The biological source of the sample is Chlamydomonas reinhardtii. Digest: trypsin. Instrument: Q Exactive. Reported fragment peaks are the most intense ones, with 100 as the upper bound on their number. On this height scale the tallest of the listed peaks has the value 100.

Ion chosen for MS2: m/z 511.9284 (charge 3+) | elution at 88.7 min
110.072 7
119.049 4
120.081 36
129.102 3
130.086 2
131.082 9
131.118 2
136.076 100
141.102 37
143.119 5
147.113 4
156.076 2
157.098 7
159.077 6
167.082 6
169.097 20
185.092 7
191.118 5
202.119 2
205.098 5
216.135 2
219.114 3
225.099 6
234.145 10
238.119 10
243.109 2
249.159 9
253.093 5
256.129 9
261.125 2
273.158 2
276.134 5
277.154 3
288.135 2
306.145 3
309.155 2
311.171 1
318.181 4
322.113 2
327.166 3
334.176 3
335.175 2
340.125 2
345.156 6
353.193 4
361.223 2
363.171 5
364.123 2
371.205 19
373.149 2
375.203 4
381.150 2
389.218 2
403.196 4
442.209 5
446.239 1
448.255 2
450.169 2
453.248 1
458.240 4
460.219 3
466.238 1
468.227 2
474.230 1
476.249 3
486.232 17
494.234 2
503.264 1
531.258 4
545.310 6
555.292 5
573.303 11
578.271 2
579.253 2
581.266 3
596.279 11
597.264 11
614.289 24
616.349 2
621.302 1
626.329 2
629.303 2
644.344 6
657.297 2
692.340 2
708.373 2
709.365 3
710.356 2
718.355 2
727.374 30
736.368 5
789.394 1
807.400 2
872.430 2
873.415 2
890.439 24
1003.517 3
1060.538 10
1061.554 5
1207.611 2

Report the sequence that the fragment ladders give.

Precursor: m/z 511.9284; charge: 3+; neutral mass: 1532.763 Da.

The y series is read from the C-terminus and starts from water plus a proton (19.018):
y1 147.113: +128.095 = K
y2 234.145: +87.032 = S
y3 371.205: +137.060 = H
y4 486.232: +115.027 = D
y5 614.289: +128.057 = Q
y6 727.374: +113.085 = L/I
y7 890.439: +163.065 = Y
y8 1003.517: +113.078 = L/I
y9 1060.538: +57.021 = G
y10 1207.611: +147.073 = F
What is left from the last y ion to MH+: 326.16 = a stretch that the mass alone does not identify

b series, read from the N-terminus, starting from a proton (1.007):
b2 169.097: +168.090 = a gap (could be A + P, in either order)
b3 256.129: +87.032 = S
b4 327.166: +71.037 = A
b5 474.230: +147.064 = F
b6 531.258: +57.028 = G
b7 644.344: +113.086 = L/I
b8 807.400: +163.056 = Y

Combined: <168.090>SAFGLYLQDHSK. These steps give only the mass of each gap. Read L as L or I.

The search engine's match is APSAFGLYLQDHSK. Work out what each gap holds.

168.090: AP, 168.090 by calculation
The peptide's calculated mass is 1532.762 Da.

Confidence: confident, 99%
Fragment annotation: H immonium = 110.072, F immonium = 120.081, y1-H2O = 129.102, y1-NH3 = 130.086, internal SA-CO = 131.082, Y immonium = 136.076, a2 = 141.102, y1 = 147.113, internal PS-CO = 157.098, internal SA = 159.077, internal PS-H2O = 167.082, b2 = 169.097, internal PS = 185.092, internal AF-CO = 191.118, internal FG = 205.098, y2-H2O = 216.135, internal AF = 219.114, internal HS = 225.099, y2 = 234.145, b3-H2O = 238.119, internal LY-CO = 249.159, internal DH = 253.093, b3 = 256.129, internal AFG = 276.134, internal LY = 277.154, internal SAF-H2O = 288.135, internal SAF = 306.145, b4-H2O = 309.155, internal FGL = 318.181, internal DHS-H2O = 322.113, b4 = 327.166, internal GLY = 334.176, internal DHS = 340.125, y3-H2O = 353.193, y3 = 371.205, internal QDH = 381.150, internal AFGL = 389.218, internal PSAF = 403.196, a5 = 446.239, internal PSAFG = 460.219, b5 = 474.230, y4 = 486.232, internal LQDH = 494.234, a6 = 503.264, b6 = 531.258, internal PSAFGL = 573.303, y5-H2O = 596.279, y5-NH3 = 597.264, y5 = 614.289, a7 = 616.349, b7-H2O = 626.329, b7 = 644.344, y6-H2O = 709.365, y6 = 727.374, b8-H2O = 789.394, b8 = 807.400, y7-H2O = 872.430, y7-NH3 = 873.415, y7 = 890.439, y8 = 1003.517, y9 = 1060.538, y10 = 1207.611